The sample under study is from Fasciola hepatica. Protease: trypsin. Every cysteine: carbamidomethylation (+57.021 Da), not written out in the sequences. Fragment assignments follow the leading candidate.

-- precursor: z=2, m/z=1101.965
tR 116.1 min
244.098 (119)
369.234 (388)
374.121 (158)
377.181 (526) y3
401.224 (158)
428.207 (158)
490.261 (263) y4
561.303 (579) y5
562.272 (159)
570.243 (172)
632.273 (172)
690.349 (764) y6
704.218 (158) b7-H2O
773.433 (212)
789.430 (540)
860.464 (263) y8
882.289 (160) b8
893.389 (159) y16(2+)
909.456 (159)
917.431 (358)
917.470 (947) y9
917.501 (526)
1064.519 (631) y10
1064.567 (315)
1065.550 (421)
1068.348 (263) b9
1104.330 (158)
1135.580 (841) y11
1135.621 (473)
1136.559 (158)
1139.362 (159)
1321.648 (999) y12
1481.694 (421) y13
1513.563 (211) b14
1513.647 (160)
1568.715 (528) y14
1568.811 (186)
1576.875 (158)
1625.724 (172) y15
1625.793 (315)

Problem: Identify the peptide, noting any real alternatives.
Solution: DQSSCGSCWAFGAVEAISDR, 0.99